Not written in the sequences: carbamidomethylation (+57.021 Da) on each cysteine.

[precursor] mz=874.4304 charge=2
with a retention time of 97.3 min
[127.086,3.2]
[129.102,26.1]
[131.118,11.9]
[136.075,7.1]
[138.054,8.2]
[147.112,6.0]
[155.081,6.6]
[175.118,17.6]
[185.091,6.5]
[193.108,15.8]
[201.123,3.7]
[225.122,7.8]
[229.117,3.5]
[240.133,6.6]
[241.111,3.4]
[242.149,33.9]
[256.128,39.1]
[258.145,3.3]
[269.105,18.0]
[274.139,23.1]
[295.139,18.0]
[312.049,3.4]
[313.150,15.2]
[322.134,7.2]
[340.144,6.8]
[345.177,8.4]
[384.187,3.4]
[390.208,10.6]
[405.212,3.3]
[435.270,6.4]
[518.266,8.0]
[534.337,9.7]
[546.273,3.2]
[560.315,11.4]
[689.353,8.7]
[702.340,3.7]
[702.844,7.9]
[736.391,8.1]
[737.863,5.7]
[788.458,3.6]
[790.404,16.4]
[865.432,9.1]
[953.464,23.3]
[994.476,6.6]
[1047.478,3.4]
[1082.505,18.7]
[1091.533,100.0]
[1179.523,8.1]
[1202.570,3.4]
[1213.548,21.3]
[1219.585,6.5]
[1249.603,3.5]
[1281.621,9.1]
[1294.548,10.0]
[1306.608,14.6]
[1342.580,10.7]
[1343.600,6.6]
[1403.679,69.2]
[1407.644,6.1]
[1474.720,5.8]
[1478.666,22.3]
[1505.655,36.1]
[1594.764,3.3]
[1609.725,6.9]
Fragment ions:
* 175.118 = y1
* 185.091 = internal-PS
* 240.133 = internal-SVA-H2O
* 256.128 = b3-H2O
* 258.145 = internal-SVA
* 274.139 = b3
* 295.139 = internal-PSQ-H2O
* 313.150 = internal-PSQ
* 345.177 = b4
* 384.187 = internal-APSQ
* 435.270 = y3
* 534.337 = y4
* 546.273 = y9^2
* 702.340 = y12^2
* 736.391 = y6
* 737.863 = y13^2
* 865.432 = y7
* 994.476 = y8
* 1091.533 = y9
* 1202.570 = y10-NH3
* 1219.585 = y10
* 1306.608 = y11
* 1403.679 = y12
* 1474.720 = y13
ID: SSVAPSQPEESDVFLR (99%)
Precursor error: +2.2 ppm; Matched intensity: 48%; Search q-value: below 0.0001; Neutral mass: 1746.846 Da

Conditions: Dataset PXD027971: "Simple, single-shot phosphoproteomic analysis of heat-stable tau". The study covers Macaca mulatta and Rattus norvegicus. Sample details: material: dorsolateral prefrontal cortex; time: 28.6 years of age; age group: aged; extract: heat-stable fraction, total lysate (unenriched). Proteins were proteolysed with trypsin. Source instrument: Q Exactive.